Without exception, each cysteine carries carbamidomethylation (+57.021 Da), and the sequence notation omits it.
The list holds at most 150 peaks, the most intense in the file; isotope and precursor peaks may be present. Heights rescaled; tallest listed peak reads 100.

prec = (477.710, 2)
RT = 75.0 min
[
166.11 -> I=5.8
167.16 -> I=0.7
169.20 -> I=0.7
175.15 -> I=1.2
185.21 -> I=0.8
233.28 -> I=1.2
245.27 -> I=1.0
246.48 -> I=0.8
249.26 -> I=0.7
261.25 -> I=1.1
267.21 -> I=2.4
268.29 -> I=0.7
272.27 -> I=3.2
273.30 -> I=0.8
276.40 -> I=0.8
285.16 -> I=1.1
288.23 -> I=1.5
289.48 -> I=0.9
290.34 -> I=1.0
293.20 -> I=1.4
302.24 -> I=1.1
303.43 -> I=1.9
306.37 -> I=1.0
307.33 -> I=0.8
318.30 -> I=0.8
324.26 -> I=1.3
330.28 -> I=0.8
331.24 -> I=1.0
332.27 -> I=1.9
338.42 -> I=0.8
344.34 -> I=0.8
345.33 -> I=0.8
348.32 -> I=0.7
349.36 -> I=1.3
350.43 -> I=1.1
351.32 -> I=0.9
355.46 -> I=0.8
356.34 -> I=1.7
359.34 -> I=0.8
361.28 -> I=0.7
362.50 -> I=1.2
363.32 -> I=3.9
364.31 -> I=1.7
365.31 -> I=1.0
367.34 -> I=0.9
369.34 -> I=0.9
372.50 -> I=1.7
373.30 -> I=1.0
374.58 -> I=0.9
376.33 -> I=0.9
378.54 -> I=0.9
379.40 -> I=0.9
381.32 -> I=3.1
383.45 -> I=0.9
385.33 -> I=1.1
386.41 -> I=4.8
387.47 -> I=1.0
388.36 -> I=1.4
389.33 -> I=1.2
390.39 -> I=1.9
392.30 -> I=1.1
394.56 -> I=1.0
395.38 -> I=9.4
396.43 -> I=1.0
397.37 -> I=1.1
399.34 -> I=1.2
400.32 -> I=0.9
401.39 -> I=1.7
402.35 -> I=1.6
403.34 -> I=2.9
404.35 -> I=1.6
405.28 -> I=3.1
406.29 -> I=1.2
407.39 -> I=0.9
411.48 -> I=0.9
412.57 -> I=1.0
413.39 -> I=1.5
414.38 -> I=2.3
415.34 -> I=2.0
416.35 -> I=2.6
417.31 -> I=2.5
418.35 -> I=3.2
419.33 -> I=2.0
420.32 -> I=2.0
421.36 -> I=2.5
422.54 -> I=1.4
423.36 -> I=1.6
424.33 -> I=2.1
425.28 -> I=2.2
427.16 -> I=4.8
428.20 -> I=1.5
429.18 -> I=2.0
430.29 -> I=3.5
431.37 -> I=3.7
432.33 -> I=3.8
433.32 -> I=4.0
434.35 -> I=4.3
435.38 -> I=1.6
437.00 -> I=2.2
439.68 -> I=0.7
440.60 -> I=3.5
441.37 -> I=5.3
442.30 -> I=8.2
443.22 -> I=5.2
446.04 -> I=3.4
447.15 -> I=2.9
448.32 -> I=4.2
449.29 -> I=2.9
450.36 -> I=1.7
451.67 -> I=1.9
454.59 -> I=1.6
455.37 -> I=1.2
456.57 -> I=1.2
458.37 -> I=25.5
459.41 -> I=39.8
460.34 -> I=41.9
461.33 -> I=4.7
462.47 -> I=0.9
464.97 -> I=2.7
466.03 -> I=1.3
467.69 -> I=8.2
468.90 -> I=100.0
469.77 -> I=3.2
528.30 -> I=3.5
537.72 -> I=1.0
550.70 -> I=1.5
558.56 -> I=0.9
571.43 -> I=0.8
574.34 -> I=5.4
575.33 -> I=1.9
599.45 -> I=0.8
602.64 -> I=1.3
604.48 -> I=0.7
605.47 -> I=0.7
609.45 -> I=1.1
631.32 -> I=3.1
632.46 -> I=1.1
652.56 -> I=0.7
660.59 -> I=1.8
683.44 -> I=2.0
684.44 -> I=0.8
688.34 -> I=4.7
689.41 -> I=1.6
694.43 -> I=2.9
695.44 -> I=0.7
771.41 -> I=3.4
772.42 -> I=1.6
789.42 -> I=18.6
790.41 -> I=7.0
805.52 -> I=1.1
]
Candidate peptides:
1. M[Oxidation]HAAFGGTF (confidence 0.99)
Formula: C43H59N11O12S; Theoretical neutral mass: 953.4065 Da; Matched intensity: 34%; Bond coverage: 5 of 8; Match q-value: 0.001; Species: Homo sapiens; Termini: one end was not made by the enzyme
Peaks accounted for:
166.11: y1
381.32: y4
528.30: y5
427.16: b4
574.34: b5
631.32: b6
688.34: b7
789.42: b8
771.41: b8-18
395.38: b8(2+) or y8-18(2+)
468.90: prec-18(2+)
428.20: b4 iso1
575.33: b5 iso1
632.46: b6 iso1
689.41: b7 iso1
772.42: b8-18 iso1
790.41: b8 iso1

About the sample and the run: Species: Homo sapiens. Experimental condition: material: carotid atherosclerotic plaque tissue; clinical group: carotid atherosclerosis; method: SDS-PAGE in-gel tryptic digest, label-free LC-MS/MS; fraction: gel band 16. Enzymatic digestion was performed using trypsin. Fragmentation type: CID. Low-resolution MS/MS; allow 0.5 m/z on fragment masses.